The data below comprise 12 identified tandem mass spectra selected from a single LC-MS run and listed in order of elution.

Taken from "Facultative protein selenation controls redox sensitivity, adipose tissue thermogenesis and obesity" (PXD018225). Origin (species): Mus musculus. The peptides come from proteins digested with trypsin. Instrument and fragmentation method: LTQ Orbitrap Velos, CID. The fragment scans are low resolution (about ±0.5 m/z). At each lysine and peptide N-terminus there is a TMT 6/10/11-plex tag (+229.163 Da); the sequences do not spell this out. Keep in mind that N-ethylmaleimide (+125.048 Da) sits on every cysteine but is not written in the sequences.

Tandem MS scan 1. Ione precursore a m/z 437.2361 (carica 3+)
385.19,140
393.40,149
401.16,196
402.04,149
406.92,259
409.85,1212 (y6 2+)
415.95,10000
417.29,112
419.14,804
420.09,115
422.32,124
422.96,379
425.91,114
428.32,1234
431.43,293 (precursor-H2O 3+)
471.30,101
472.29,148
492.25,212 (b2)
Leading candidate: M[Oxidation]DNYRIPR (probable, 90%)
Chemical formula: C53[13C]4H93N16[15N]O16S

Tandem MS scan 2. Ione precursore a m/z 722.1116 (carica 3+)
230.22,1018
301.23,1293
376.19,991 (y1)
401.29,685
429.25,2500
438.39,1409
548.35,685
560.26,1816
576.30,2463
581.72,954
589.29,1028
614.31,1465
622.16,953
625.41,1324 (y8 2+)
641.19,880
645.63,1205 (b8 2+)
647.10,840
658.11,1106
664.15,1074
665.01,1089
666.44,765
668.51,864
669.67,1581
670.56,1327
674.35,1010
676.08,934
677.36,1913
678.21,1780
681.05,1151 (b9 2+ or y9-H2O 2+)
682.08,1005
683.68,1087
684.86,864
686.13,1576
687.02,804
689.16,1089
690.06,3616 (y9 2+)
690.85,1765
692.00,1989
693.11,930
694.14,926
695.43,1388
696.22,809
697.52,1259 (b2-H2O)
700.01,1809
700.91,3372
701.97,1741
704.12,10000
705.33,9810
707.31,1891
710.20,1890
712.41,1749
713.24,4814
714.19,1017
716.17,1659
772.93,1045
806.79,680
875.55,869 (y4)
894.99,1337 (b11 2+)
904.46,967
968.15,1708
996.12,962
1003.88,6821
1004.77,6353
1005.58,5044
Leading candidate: KQAESASEAAKK (secure, 99%)
Chemical formula: C83[13C]16H170N20[15N]4O28

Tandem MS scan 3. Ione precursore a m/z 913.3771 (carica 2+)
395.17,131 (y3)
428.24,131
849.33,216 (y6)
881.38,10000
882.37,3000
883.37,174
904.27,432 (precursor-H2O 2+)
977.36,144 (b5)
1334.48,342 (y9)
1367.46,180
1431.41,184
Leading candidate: M[Oxidation]DCQECPEGYR (probable, 90%)
Chemical formula: C72[13C]4H113N18[15N]O27S3

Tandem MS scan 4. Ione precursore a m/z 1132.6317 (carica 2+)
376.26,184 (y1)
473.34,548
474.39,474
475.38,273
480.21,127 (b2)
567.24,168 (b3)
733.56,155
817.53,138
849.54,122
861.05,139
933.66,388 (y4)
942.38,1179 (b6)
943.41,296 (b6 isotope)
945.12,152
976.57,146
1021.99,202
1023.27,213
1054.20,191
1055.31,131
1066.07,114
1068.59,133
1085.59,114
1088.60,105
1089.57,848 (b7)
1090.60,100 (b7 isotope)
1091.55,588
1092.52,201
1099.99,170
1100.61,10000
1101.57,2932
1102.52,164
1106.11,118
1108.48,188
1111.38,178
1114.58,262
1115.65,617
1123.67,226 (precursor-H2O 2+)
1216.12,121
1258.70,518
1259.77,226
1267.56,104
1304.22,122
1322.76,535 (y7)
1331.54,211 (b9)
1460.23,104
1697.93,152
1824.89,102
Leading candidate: SYSPYDM[Oxidation]LESIKK (probable, 90%)
Chemical formula: C94[13C]12H169N18[15N]3O30S

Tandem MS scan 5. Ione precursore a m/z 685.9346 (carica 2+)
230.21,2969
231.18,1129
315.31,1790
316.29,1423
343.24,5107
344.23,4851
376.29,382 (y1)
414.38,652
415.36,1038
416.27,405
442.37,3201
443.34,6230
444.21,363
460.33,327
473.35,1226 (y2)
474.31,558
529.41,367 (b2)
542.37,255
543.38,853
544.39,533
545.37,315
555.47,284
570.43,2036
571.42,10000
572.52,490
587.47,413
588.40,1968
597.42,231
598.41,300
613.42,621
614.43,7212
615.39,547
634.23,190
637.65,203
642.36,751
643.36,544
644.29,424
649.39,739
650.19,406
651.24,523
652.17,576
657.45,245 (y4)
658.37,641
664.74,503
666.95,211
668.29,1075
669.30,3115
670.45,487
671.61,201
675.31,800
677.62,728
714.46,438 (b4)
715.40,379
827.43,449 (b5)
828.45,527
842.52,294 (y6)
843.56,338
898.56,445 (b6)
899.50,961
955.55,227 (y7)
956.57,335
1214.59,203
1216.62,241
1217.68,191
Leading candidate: WINAIAPK (probable, 90%)
Chemical formula: C60[13C]8H109N13[15N]2O14

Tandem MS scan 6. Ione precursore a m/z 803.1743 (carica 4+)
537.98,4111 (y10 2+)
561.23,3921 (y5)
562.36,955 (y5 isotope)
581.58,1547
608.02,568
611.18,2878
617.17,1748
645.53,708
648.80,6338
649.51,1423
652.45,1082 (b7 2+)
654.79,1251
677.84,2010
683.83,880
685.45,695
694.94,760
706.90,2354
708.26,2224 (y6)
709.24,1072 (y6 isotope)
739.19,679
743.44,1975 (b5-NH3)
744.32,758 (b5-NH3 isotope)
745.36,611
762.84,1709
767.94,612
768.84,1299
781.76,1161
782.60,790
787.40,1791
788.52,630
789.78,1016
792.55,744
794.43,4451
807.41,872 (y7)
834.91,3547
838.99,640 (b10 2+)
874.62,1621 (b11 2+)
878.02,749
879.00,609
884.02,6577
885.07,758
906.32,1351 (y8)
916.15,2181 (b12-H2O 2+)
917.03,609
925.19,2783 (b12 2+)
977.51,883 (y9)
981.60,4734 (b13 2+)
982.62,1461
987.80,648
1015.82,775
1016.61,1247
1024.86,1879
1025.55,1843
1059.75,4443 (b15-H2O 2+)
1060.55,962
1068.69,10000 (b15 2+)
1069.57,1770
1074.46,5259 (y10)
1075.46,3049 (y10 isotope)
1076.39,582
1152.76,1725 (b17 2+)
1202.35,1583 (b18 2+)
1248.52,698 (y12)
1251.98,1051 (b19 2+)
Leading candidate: TITSQWKEEDATLSSPAVVM[Oxidation]PTMGR (probable, 95%)
Chemical formula: C133[13C]8H231N33[15N]2O45S2

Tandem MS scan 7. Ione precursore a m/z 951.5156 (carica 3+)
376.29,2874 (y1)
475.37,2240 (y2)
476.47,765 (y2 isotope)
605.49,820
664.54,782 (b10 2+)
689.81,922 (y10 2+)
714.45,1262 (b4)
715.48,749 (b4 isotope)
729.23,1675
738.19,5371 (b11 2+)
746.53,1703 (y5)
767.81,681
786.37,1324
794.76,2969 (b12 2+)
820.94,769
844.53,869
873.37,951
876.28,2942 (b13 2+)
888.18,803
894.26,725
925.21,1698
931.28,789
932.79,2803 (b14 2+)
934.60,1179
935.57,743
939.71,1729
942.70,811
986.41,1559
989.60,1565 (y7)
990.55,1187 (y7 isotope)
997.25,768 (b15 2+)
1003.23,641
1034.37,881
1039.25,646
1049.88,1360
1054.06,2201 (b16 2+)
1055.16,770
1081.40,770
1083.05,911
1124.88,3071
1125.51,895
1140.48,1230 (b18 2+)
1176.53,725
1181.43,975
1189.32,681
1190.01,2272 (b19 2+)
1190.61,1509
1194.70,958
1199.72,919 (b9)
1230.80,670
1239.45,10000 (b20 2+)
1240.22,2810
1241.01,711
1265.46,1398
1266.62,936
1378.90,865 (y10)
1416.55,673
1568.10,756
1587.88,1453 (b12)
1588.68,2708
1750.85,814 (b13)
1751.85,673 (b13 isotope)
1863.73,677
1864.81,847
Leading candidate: EEIIGNGEQQFIYIENGDVVK (secure, 99%)
Chemical formula: C122[13C]8H204N28[15N]2O41

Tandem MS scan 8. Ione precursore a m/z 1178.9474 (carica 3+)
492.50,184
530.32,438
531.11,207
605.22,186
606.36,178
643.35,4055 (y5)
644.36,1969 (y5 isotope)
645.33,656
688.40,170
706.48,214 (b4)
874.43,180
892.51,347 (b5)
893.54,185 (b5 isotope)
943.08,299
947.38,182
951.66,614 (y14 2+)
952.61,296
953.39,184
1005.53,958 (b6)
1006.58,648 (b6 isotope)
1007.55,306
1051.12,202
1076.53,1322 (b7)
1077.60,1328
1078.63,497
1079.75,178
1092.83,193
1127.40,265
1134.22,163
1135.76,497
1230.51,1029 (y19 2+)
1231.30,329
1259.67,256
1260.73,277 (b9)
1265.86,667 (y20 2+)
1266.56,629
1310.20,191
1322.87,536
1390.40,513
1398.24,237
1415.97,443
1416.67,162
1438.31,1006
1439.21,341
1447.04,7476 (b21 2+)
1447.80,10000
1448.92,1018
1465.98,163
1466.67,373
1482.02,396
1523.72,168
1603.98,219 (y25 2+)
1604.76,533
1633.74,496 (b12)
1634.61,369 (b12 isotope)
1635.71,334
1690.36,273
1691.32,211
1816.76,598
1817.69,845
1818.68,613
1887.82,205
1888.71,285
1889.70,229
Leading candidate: VYLTWLAPSEEDQATQETQKDPREEL (probable, 90%)
Chemical formula: C150[13C]8H246N36[15N]2O53

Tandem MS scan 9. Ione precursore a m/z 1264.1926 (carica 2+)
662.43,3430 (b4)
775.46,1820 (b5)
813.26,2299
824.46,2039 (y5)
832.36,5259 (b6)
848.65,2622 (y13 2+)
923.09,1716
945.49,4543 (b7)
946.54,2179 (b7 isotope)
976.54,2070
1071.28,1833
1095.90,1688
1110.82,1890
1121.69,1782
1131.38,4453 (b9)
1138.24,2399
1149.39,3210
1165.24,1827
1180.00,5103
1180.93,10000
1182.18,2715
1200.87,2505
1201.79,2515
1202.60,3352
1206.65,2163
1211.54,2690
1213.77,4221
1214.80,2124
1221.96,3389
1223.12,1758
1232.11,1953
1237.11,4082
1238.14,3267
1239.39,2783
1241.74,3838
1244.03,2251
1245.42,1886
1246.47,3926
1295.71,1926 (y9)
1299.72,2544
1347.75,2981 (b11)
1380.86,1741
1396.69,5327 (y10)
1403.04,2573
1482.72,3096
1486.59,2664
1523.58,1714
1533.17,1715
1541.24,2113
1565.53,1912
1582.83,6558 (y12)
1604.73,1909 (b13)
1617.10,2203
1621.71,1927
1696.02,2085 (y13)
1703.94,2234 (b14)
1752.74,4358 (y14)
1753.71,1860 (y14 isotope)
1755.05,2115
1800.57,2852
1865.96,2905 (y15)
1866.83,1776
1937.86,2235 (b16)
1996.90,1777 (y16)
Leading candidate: TSIMLGLGETDEQVYATLK (secure, 99%)
Chemical formula: C106[13C]8H189N23[15N]2O36S

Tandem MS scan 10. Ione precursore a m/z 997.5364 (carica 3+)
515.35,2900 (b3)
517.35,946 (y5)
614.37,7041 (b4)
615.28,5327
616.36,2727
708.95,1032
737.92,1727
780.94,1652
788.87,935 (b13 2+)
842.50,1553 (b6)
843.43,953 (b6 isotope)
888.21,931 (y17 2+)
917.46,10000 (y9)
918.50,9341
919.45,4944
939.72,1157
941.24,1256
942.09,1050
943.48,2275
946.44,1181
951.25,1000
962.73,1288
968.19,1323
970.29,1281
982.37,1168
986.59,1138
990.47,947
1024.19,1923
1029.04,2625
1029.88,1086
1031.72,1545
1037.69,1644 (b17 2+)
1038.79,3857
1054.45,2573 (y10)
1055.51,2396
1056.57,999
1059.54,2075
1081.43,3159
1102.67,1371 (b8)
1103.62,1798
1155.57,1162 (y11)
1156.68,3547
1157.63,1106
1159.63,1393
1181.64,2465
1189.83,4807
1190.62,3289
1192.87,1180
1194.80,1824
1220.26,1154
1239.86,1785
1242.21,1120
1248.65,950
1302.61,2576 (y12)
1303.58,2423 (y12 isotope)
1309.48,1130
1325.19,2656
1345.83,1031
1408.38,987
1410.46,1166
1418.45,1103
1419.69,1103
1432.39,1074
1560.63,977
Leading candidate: DGLVPMFINTNSGLFTHPGVFTLGAR (probable, 90%)
Chemical formula: C134[13C]4H213N34[15N]O37S

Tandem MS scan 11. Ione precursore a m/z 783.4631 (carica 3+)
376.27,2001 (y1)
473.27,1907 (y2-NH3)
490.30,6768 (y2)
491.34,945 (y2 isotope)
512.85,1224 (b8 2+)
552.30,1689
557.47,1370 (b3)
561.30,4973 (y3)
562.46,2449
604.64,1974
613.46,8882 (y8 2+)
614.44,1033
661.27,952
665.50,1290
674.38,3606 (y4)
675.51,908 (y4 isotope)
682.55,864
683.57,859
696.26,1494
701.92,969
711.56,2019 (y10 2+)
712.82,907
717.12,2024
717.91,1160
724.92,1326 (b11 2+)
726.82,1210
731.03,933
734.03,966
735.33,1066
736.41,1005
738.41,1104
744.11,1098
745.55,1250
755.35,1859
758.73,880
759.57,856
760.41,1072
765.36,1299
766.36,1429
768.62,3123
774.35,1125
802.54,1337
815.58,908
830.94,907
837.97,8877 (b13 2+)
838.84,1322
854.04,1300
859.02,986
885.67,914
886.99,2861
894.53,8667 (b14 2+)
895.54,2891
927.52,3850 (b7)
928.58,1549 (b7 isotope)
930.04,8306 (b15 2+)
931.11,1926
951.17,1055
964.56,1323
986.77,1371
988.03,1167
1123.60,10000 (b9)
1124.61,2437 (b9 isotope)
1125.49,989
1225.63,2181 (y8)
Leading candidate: LTLPSGEPVPCLLLANK (probable, 90%)
Chemical formula: C102[13C]8H184N22[15N]2O29S

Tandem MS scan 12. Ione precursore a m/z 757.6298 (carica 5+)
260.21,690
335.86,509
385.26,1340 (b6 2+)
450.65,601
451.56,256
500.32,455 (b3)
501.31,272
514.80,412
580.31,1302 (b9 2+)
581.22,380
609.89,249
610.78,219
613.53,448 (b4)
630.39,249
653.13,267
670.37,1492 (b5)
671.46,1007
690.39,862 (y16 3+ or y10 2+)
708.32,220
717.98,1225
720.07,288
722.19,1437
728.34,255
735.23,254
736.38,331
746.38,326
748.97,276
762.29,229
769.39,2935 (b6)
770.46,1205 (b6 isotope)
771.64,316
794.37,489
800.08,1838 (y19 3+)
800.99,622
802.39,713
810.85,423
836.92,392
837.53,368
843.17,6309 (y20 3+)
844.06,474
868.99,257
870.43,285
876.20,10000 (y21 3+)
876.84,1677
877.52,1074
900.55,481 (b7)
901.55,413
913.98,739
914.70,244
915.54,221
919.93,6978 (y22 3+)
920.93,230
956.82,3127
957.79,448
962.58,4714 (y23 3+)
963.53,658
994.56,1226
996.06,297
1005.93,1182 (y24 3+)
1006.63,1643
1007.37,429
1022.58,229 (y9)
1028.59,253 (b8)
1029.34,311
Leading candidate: QAALGVMQMVEDTLIEHAHTKPLLPSQLVR (probable, 90%)
Chemical formula: C162[13C]8H285N43[15N]2O47S2